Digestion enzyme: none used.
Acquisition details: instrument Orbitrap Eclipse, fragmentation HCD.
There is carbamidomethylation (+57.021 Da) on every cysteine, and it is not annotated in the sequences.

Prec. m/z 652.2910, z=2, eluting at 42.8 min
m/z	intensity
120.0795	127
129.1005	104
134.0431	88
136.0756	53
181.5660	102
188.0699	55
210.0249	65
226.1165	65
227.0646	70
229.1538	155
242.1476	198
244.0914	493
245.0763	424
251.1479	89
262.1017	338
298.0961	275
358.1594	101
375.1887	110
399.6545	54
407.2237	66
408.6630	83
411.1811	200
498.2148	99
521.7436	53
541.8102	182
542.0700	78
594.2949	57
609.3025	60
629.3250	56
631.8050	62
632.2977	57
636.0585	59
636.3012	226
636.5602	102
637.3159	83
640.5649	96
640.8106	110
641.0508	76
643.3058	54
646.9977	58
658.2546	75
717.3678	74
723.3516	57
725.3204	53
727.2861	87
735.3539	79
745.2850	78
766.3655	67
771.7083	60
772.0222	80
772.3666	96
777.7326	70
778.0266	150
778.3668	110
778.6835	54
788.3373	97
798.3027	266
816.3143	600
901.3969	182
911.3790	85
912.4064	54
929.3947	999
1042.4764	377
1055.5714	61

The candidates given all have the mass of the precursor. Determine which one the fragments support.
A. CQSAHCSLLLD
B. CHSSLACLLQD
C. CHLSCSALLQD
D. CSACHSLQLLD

Best fit: C

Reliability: near certain
Fragment matches: 134.0431 [y1]; 242.1476 [LQ internal]; 244.0914 [y2-H2O]; 245.0763 [y2-NH3]; 251.1479 [HL internal]; 262.1017 [y2]; 298.0961 [b2]; 358.1594 [y3-NH3]; 375.1887 [y3]; 399.6545 [b7-H2O++]; 408.6630 [b7++]; 411.1811 [b3]; 498.2148 [b4]; 521.7436 [b9++]; 629.3250 [y6-NH3]; 658.2546 [b5]; 745.2850 [b6]; 798.3027 [b7-H2O]; 816.3143 [b7]; 901.3969 [a8]; 911.3790 [b8-H2O]; 929.3947 [b8]; 1042.4764 [b9]